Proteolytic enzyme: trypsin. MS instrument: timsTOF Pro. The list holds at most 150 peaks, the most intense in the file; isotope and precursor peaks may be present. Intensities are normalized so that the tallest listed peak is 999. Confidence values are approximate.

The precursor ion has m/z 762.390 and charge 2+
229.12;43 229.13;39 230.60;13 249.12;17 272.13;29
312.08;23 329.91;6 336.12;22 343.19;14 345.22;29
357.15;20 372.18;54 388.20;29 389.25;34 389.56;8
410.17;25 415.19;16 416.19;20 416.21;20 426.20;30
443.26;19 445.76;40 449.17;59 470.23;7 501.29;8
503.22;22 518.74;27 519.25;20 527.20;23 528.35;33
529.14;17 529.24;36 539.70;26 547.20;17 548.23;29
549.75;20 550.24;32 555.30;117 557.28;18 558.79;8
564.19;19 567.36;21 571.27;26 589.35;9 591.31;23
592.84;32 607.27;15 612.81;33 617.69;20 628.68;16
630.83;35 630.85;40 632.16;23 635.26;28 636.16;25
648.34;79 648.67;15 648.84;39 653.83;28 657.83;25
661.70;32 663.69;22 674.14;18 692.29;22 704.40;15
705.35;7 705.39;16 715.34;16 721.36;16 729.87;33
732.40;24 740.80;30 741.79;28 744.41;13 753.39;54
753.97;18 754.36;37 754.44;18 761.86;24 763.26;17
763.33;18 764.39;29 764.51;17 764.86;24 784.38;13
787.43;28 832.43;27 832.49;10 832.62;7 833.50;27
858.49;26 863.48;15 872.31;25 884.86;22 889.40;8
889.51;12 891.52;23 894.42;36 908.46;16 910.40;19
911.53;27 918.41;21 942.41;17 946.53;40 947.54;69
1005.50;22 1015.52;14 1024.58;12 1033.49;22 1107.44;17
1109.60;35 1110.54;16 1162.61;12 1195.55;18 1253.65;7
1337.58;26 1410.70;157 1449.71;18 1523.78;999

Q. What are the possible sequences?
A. LDADYGGKISDTLR
Reliability: 0.99

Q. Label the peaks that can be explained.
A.
b2: 229.12
y3: 389.25
b4: 415.19
y10^2+: 555.30
y5: 591.31
a6: 607.27
y11^2+: 612.81
b6: 635.26
y12^2+: 648.34
b7: 692.29
y6: 704.40
prec-H2O^2+: 753.39
y7: 832.49
y8: 889.51
y9: 946.53
y10: 1109.60
y13: 1410.70
prec: 1523.78

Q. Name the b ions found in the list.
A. b2, b4, b6 and b7.

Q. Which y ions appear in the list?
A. y3, y5, y6, y7, y8, y9, y10, y11, y12 and y13.

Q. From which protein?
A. TonB-dependent receptor (CCNA_03249, A0A0H3CBW4), residues 204 to 217 (other genes whose proteins hold it: 1).